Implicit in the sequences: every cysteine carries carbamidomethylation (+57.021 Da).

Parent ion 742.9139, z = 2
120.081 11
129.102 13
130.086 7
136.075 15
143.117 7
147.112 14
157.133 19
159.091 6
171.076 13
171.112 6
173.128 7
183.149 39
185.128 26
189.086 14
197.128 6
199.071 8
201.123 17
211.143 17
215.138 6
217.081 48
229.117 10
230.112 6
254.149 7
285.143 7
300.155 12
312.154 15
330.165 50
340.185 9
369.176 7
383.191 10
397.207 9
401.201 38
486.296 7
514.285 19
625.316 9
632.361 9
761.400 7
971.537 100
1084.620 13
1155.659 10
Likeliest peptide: TDIALPIEGLDTVK - 99%
Molecular formula: C66H113N15O23; Calculated monoisotopic mass: 1483.8134 Da; Precursor error: -0.1 ppm; Bonds covered: 7 of 13; Protein: alpha-glucosidase (Bma-atgp-2, A0A0H5SMG8); Protein positions: 671-684; Protein's organism: Brugia malayi; Neutral mass: 1483.813 Da; Residues the ladder does not order: T1-D2, P6-I7, G9-V13
Fragment matches: 129.102 [y1-H2O], 130.086 [y1-NH3], 143.117 [internal GL-CO], 147.112 [y1], 157.133 [internal IA-CO], 171.112 [internal GL], 173.128 [internal TV-CO], 183.149 [internal LP-CO], 185.128 [internal IA], 189.086 [a2], 199.071 [b2-H2O], 201.123 [internal TV], 211.143 [internal LP], 217.081 [b2], 229.117 [internal DI], 300.155 [internal DIA], 312.154 [b3-H2O], 330.165 [b3], 340.185 [internal PIE], 383.191 [b4-H2O], 397.207 [internal PIEG], 401.201 [b4], 514.285 [b5], 625.316 [internal PIEGLD], 632.361 [y6], 761.400 [y7], 971.537 [y9], 1084.620 [y10], 1155.659 [y11]

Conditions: The sample was taken from Brugia malayi. Sample conditions: material: microfilariae; time: microfilariae; treatment: PNGase F deglycosylation in 18O water; extract: total tryptic peptides (no enrichment). Proteins were digested with trypsin. Acquisition: HCD on Q Exactive.